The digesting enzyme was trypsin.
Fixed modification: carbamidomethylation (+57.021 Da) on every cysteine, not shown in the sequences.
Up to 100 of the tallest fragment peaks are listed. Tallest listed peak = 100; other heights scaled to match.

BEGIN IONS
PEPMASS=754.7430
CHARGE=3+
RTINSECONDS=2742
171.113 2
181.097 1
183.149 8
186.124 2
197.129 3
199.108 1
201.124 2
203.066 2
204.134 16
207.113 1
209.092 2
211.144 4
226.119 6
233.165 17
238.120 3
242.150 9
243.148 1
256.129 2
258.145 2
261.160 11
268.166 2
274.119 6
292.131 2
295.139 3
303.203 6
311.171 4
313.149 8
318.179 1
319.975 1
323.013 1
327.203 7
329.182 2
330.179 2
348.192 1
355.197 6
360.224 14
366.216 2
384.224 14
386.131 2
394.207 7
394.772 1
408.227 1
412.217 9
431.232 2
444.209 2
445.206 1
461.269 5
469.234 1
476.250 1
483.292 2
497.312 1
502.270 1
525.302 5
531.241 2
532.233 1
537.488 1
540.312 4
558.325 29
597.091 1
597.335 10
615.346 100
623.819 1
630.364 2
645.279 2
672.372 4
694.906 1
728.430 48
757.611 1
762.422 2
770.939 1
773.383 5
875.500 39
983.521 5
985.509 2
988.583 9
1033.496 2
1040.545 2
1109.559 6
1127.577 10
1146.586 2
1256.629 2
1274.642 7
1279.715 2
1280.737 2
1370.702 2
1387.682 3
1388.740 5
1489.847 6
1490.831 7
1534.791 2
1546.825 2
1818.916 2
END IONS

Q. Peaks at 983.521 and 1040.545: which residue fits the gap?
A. A gap of 57.024 fits glycine (G), residue mass 57.021.

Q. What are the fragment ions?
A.
y2 +GK: 204.134
y3 +V: 303.203
y4 +G: 360.224
y5 +T: 461.269
y6 +P: 558.325
y7 +G: 615.346
y8 +L: 728.430
y9 +F: 875.500
y10 +L: 988.583
y13 +GSF: 1279.715
y15 +PI: 1489.847
b3 +AGL: 242.150
b4 +S: 329.182
b5 +D: 444.209
b6 +S: 531.241
b7 +N: 645.279
b8 +K: 773.383
b10 +PI: 983.521
b11 +G: 1040.545
b12 +S: 1127.577
b13 +F: 1274.642
b15 +LF: 1534.791
y2-H2O: 186.124
y6-H2O: 540.312
y7-H2O: 597.335
b4-H2O: 311.171
b12-H2O: 1109.559
b13-H2O: 1256.629
b14-NH3: 1370.702
int GL: 171.113
int PT-H2O: 181.097
int PI-CO: 183.149
int PT: 199.108
int LS: 201.124
int SD: 203.066
int PI: 211.144
int FL-CO: 233.165
int GPT-H2O: 238.120
int GPT: 256.129
int GLS: 258.145
int FL: 261.160
int PIG: 268.166
int GSF-H2O: 274.119
int GSF: 292.131
int GPTG: 313.149
int FLG: 318.179
int SNK: 330.179
int SFL: 348.192
int PIGS: 355.197
int FLF: 408.227
int PTGVG: 412.217
int DSNK: 445.206
int PIGSF: 502.270

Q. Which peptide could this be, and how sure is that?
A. AGLSDSNKPIGSFLFLGPTGVGK
Estimated confidence: 99%
Other candidates: none